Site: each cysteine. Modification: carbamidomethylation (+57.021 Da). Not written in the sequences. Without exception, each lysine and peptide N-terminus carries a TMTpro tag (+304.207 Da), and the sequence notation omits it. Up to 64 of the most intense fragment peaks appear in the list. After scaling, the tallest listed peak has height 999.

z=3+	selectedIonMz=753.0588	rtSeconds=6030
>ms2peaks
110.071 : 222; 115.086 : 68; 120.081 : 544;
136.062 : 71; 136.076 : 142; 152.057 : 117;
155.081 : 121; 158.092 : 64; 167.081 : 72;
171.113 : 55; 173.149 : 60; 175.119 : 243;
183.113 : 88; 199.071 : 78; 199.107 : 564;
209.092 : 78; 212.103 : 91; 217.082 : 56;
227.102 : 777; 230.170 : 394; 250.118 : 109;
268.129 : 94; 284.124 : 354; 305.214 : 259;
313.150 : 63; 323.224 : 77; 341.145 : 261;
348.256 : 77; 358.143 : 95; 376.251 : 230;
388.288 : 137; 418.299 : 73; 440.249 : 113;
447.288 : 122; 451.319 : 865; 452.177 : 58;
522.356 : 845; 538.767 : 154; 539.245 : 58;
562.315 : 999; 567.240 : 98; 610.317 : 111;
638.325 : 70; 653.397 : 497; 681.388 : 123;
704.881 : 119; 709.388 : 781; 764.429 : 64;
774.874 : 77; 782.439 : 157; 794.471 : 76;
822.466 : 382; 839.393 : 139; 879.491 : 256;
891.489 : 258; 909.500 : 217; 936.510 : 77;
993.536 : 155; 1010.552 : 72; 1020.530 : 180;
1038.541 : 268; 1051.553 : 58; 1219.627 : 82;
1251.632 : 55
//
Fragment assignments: y1 at 451.319, y2 at 522.356, y3 at 653.397, y4 at 782.439, y5 at 879.491, y5(2+) at 440.249, y6 at 936.510, y7 at 993.536, y9 at 1219.627, y9(2+) at 610.317, b1 at 376.251, b2 at 447.288, b3 at 562.315, b4 at 709.388, b5 at 822.466, b6 at 909.500, b7 at 1038.541, y4-H2O at 764.429, b6-H2O at 891.489, b7-H2O at 1020.530, a1 at 348.256, a4 at 681.388, a5 at 794.471, a7 at 1010.552, int. GP at 155.081, int. SE-H2O at 199.071, int. EP-CO at 199.107, int. EP-H2O at 209.092, int. GGP at 212.103, int. SE at 217.082, int. EP at 227.102, int. PEG at 284.124, int. PEGG at 341.145, int. PEM at 358.143, int. PEGGPE at 567.240, Imm-F at 120.081, intact tag at 305.214
Candidate: AADFLSEPEGGPEMAK
Estimated probability: 0.99
Mods: only the fixed ones
Formula: C87[13C]14H159N19[15N]4O32S
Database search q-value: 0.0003
Source protein: E3 ubiquitin-protein ligase RNF213 (RNF213, Q63HN8)
Protein positions: 4239-4254
Organism: Homo sapiens
Measured neutral mass: 2256.155 Da
Stretches of unproven order: P8-E9

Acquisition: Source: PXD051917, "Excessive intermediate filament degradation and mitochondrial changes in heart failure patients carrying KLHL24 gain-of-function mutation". Sample organism: Homo sapiens. Digestion of the proteins employed trypsin. For these measurements the instrument was Orbitrap Exploris 480 and fragmentation was done by HCD.